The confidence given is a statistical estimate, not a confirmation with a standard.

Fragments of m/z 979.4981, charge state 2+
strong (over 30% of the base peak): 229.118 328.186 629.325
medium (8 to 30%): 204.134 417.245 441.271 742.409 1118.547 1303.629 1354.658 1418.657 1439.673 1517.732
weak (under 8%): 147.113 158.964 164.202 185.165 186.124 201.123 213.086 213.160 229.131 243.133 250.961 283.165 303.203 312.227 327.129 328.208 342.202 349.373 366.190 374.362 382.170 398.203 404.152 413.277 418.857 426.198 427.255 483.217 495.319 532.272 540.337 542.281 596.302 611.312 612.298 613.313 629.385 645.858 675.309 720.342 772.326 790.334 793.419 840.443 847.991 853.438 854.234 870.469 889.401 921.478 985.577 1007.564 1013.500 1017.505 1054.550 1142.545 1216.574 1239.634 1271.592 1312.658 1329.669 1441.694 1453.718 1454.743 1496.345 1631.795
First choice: VEVIVDGQTM[Oxidation]QLPDNVGK (confidence 99%)
Error: -0.5 ppm; Bonds covered: 15 of 17; Source protein: Uncharacterized protein (NVIE_028510, A0A060HPQ8); Location: 65-82
Identified fragments:
147.113	y_1
204.134	y_2
303.203	y_3
417.245	y_4
532.272	y_5
629.325	y_6
742.409	y_7
870.469	y_8
1017.505	y_9
1118.547	y_10
1303.629	y_12
1418.657	y_13
1517.732	y_14
229.118	b_2
328.186	b_3
441.271	b_4
540.337	b_5
840.443	b_8
1329.669	b_12
186.124	y_2-H2O
611.312	y_6-H2O
612.298	y_6-NH3
853.438	y_8-NH3
1054.550	y_10-CH4SO
1239.634	y_12-CH4SO
1354.658	y_13-CH4SO
1453.718	y_14-CH4SO
201.123	a_2
413.277	a_4
185.165	int(VI-CO)
213.086	int(PD)
213.160	int(VI)
312.227	int(VIV)
327.129	int(PDN)
342.202	int(EVI)
426.198	int(PDNV)
427.255	int(VIVD)
483.217	int(PDNVG)

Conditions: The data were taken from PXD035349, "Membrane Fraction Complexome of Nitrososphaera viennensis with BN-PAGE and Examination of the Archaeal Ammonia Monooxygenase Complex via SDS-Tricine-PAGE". Sample: Nitrososphaera viennensis EN76. The sample: strain: EN76; material: membrane fraction; medium: freshwater medium with ammonium chloride and pyruvate; setting: continuous bioreactor culture; extract: n-dodecyl-beta-D-maltoside solubilised membrane proteins, gel bands. Proteins were cut into peptides with trypsin. Data were collected on Q Exactive HF. Peaks come from MaxQuant's processed lists, in which most multiply charged fragments are given as 1+.